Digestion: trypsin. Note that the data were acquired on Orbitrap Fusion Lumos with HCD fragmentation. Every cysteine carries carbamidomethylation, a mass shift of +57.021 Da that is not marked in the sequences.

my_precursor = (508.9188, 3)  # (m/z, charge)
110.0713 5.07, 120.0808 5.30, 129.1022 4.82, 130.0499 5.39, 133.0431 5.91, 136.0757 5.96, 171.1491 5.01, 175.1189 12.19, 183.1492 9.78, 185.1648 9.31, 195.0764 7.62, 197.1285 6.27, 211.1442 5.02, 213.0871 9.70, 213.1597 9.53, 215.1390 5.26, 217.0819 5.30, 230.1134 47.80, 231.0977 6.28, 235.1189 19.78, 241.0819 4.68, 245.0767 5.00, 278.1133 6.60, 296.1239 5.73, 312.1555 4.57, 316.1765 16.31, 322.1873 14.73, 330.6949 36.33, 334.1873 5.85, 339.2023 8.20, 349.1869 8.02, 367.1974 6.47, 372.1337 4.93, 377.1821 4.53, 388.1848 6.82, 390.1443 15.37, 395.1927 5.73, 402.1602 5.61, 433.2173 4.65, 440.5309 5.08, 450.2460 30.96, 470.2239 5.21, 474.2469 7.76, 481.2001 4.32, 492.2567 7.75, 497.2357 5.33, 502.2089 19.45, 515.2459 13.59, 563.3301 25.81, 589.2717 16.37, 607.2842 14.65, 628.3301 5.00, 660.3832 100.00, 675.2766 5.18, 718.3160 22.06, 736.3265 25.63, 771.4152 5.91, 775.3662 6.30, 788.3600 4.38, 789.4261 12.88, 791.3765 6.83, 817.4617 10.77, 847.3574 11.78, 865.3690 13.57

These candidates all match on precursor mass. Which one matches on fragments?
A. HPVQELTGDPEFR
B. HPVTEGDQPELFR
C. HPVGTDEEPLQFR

Answer: C
Matched fragment ions of the b and y series: 4 for A, 6 for B and 13 for C.

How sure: 0.99
Peaks accounted for:
110.0713  imm H
120.0808  imm F
175.1189  y1
183.1492  internal PL-CO
197.1285  internal PV
211.1442  internal PL
217.0819  internal TD
235.1189  b2
245.0767  internal DE
316.1765  b3-H2O
322.1873  y2
330.6949  y5 2+
334.1873  b3
339.2023  internal PLQ
433.2173  y3-NH3
450.2460  y3
470.2239  internal PVGTD
474.2469  b5-H2O
492.2567  b5
563.3301  y4
589.2717  b6-H2O
607.2842  b6
660.3832  y5
718.3160  b7-H2O
736.3265  b7
771.4152  y6-H2O
789.4261  y6
847.3574  b8-H2O
865.3690  b8